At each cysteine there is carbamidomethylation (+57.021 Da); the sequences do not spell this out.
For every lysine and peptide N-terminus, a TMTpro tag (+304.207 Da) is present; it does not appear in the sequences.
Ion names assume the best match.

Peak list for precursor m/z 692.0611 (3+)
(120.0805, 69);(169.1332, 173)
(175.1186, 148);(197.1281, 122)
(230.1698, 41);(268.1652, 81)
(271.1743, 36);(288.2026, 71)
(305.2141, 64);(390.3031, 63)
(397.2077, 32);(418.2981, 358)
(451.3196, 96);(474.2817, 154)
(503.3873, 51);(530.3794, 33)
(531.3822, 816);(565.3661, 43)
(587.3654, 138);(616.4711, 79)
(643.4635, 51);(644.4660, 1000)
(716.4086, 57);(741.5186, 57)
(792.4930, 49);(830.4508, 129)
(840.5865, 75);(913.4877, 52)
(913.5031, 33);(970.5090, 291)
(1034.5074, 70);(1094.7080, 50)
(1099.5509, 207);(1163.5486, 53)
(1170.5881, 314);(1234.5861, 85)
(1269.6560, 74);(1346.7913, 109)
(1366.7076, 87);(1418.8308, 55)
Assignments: b3 at 644.4660, b2 at 531.3822, b1 at 418.2981, y10-CH4SO at 1170.5881, y8-CH4SO at 970.5090, y9-CH4SO at 1099.5509, internal PV-CO at 169.1332, y3 at 474.2817, y1 at 175.1186, y4 at 587.3654, y6 at 830.4508, internal PV at 197.1281, y12-CH4SO at 1366.7076, y10 at 1234.5861, internal PVA at 268.1652, a3 at 616.4711, b5 at 840.5865, y11-CH4SO at 1269.6560, y2 at 288.2026, y8 at 1034.5074, intact tag at 305.2141, a1 at 390.3031, b4 at 741.5186, y5 at 716.4086, y9 at 1163.5486, y7-CH4SO at 913.4877, a2 at 503.3873, y2-NH3 at 271.1743, internal PVAE at 397.2077
Call: LLIPVAEGM[+15.9949]NEIWLR
Posterior probability: 99%
PTMs: oxidation on M9; Formula: C89[13C]7H157N21[15N]2O25S; Taxon: Mus musculus

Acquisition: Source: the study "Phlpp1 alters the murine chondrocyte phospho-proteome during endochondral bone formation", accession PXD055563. The biological material was derived from Mus musculus. Sample details: material: chondrocytes; extract: total protein (unenriched); fraction: 03. The digestion used trypsin. The peptides were measured on Orbitrap Fusion Lumos.